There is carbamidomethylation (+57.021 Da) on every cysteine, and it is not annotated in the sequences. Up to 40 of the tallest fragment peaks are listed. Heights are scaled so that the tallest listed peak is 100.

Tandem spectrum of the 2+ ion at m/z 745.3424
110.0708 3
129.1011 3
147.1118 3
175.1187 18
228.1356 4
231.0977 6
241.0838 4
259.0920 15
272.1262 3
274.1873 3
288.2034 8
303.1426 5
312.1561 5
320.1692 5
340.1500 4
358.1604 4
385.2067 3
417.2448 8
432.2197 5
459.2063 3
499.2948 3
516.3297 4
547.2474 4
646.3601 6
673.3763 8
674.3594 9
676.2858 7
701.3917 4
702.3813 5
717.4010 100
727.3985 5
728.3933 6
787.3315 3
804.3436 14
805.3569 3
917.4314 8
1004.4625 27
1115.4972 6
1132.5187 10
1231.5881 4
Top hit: EEVQSLQEDQER [99%]
Backbone bonds with an ion: 9 of 11; From protein: Trichohyalin (TCHH, A0A3Q1LZM5); Organism: Bos taurus; Precursor neutral mass: 1488.670 Da
Fragment ions:
175.1187	y1
228.1356	internal-VQ
231.0977	a2
241.0838	b2-H2O
259.0920	b2
340.1500	b3-H2O
358.1604	b3
432.2197	y3
547.2474	y4
676.2858	y5
804.3436	y6
917.4314	y7
1004.4625	y8
1115.4972	y9-NH3
1132.5187	y9
1231.5881	y10

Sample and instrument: Derived from Bos taurus. Recorded for this sample: strain: Holstein; material: rumen epithelium. The enzyme used for digestion was trypsin. For these measurements the instrument was Q Exactive HF and fragmentation was done by HCD.